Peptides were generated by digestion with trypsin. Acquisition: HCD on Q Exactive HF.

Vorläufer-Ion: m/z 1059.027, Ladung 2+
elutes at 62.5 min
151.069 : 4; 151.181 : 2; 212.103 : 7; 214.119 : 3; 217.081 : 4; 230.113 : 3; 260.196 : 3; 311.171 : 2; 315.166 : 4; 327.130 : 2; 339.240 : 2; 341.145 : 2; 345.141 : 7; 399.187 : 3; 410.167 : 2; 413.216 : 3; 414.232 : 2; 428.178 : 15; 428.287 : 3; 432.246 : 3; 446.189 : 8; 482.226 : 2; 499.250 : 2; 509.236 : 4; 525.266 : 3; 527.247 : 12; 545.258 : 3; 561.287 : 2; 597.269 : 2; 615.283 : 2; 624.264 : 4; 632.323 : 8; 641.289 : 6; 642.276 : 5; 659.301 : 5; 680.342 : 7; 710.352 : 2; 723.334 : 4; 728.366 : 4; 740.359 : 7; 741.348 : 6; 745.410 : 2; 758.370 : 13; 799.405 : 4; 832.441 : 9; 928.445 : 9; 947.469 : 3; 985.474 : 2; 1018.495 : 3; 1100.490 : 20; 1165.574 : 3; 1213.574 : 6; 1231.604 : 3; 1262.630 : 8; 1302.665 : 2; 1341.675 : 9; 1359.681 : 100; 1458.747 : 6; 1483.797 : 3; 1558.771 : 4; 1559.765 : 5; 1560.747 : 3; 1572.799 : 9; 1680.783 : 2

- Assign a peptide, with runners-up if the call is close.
  SEQTVNVPPFADSIAEGDIK
Confidence: secure, 99%

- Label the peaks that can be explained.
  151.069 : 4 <?>; 151.181 : 2 <?>; 212.103 : 7 <int(QT-H2O)>; 214.119 : 3 <int(VN)>; 217.081 : 4 <b2+>; 230.113 : 3 <int(QT)>; 260.196 : 3 <y2+>; 311.171 : 2 <int(NVP)>; 315.166 : 4 <int(TVN)>; 327.130 : 2 <b3-H2O+>; 339.240 : 2 <?>; 341.145 : 2 <?>; 345.141 : 7 <b3+>; 399.187 : 3 <?>; 410.167 : 2 <?>; 413.216 : 3 <int(PPFA)>; 414.232 : 2 <y4-H2O+>; 428.178 : 15 <b4-H2O+>; 428.287 : 3 <?>; 432.246 : 3 <y4+>; 446.189 : 8 <b4+>; 482.226 : 2 <?>; 499.250 : 2 <?>; 509.236 : 4 <?>; 525.266 : 3 <?>; 527.247 : 12 <b5-H2O+>; 545.258 : 3 <b5+>; 561.287 : 2 <y5+>; 597.269 : 2 <?>; 615.283 : 2 <int(PPFADS)>; 624.264 : 4 <?>; 632.323 : 8 <y6+>; 641.289 : 6 <b6-H2O+>; 642.276 : 5 <b6-NH3+>; 659.301 : 5 <b6+>; 680.342 : 7 <y13++>; 710.352 : 2 <?>; 723.334 : 4 <?>; 728.366 : 4 <?>; 740.359 : 7 <b7-H2O+>; 741.348 : 6 <b7-NH3+>; 745.410 : 2 <y7+>; 758.370 : 13 <b7+>; 799.405 : 4 <?>; 832.441 : 9 <y8+>; 928.445 : 9 <?>; 947.469 : 3 <y9+>; 985.474 : 2 <?>; 1018.495 : 3 <?>; 1100.490 : 20 <?>; 1165.574 : 3 <y11+>; 1213.574 : 6 <?>; 1231.604 : 3 <?>; 1262.630 : 8 <y12+>; 1302.665 : 2 <?>; 1341.675 : 9 <y13-H2O+>; 1359.681 : 100 <y13+>; 1458.747 : 6 <y14+>; 1483.797 : 3 <?>; 1558.771 : 4 <?>; 1559.765 : 5 <?>; 1560.747 : 3 <?>; 1572.799 : 9 <y15+>; 1680.783 : 2 <?>

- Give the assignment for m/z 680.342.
  m/z 680.342 is due to y13++, that is, the last 13 residues (PPFADSIAEGDIK), charge 2+.

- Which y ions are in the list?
  y2, y4, y5, y6, y7, y8, y9, y11, y12, y13, y14 and y15.